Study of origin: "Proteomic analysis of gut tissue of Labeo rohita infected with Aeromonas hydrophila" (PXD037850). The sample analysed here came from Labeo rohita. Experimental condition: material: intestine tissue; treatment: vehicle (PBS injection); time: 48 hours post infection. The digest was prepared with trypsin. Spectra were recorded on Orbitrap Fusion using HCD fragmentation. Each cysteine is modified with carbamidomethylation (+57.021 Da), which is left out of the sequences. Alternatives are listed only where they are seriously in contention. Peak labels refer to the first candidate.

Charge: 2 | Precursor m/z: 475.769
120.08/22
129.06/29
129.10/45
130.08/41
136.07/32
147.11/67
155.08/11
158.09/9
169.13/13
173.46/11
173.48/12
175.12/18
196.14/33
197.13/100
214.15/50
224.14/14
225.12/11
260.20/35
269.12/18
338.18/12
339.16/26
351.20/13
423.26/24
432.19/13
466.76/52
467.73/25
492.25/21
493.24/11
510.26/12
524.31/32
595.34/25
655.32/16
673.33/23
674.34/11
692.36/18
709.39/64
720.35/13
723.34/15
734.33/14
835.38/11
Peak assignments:
* 147.11 = y1 +K
* 260.20 = y2 +L
* 423.26 = y3 +Y
* 524.31 = y4 +T
* 595.34 = y5 +A
* 709.39 = y6 +N
* 129.10 = y1-H2O
* 130.08 = y1-NH3
* 692.36 = y6-NH3
* 224.14 = b2-H2O
* 225.12 = b2-NH3
* 339.16 = b3-NH3
* 510.26 = b5-H2O
* 673.33 = b6-H2O
* 214.15 = a2
* 466.76 = precursor-H2O++
* 136.07 = Imm-Y
Assignment: QINATYLK (near certain, 99%)
Formula: C43H71N11O13; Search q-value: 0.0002; Precursor neutral mass: 949.523 Da; Stretches of unproven order: Q1-I2